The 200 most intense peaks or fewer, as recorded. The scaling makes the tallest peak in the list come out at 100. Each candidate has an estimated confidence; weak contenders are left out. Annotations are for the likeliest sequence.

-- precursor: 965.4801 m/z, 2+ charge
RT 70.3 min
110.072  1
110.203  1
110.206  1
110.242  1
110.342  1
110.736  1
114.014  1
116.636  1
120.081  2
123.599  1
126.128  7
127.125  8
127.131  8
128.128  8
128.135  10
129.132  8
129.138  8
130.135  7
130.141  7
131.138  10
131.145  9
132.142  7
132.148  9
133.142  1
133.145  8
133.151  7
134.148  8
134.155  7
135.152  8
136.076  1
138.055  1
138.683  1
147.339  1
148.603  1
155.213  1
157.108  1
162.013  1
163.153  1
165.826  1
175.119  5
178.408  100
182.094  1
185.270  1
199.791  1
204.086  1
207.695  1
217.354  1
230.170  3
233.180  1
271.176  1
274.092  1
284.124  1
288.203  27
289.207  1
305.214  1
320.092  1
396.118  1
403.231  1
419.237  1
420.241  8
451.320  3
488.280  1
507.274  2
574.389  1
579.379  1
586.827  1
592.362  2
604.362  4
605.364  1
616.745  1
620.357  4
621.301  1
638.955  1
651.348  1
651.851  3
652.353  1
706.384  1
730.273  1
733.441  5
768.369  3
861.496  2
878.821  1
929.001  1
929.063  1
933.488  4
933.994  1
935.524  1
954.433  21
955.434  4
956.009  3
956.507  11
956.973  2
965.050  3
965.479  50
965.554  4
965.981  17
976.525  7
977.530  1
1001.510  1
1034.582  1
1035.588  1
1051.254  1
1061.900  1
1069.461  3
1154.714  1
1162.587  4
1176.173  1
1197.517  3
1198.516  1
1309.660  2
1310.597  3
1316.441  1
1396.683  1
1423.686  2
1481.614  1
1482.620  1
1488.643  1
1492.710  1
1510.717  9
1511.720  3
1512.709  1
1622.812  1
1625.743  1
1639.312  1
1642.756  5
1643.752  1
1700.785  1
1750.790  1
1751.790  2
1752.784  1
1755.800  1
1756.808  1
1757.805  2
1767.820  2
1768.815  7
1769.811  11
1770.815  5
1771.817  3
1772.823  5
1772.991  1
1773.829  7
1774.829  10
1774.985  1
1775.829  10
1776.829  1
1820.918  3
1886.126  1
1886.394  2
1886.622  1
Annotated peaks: 175.12 y1+, 288.20 y2+, 403.23 y3+, 621.30 y5+, 768.37 y6+, 954.43 y8+, 1069.46 y9+, 1197.52 y10+, 1310.60 y11+, 1423.69 y12+, 1510.72 y13+, 420.24 b1+, 507.27 b2+, 620.36 b3+, 733.44 b4+, 861.50 b5+, 976.53 b6+, 1162.59 b8+, 1309.66 b9+, 1396.68 b10+, 1642.76 b12+, 157.11 y1-H2O+, 271.18 y2-NH3+, 1492.71 y13-H2O+, 1625.74 b12-NH3+, 592.36 a3+, 956.97 prec-NH3++, 965.48 prec++, 120.08 immonium F, 305.21 tag ion, 126.13 tag reporter, 127.13 tag reporter, 127.13 tag reporter, 128.13 tag reporter, 128.14 tag reporter, 129.13 tag reporter, 129.14 tag reporter, 130.14 tag reporter, 130.14 tag reporter, 131.14 tag reporter, 131.15 tag reporter, 132.14 tag reporter, 132.15 tag reporter, 133.14 tag reporter, 133.15 tag reporter, 133.15 tag reporter, 134.15 tag reporter, 134.16 tag reporter, 135.15 tag reporter, 289.21 y2+ iso1, 955.43 y8+ iso1, 965.98 prec++ iso1, 977.53 b6+ iso1, 1198.52 y10+ iso1, 1511.72 y13+ iso1, 1643.75 b12+ iso1
Candidate: (tmtpro)-DSLLQDGEFSMDLR
How sure: 99%
Elemental formula: C76[13C]7H133N19[15N]2O29S | Monoisotopic mass: 1928.9474 Da | Backbone bonds with an ion: 12 of 13 | Source protein: Profilin-1 (PFN1, P07737) | Residues: 76-89 | Precursor neutral mass: 1928.946 Da | Order taken from the database: G7-E8

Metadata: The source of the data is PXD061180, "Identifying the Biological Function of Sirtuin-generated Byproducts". Taxon: Homo sapiens. The sample: strain: HCT116; material: cell lysate; extract: soluble fraction after 48-58 °C heat gradient; multiplexed treatments: water control, O-acetyl-ADP-ribose, ADP-ribose, nicotinamide, NAD, AMP (1 mM each). Proteolysis was carried out with trypsin. The peptide ions were fragmented by HCD; the mass spectrometer was Orbitrap Fusion Lumos.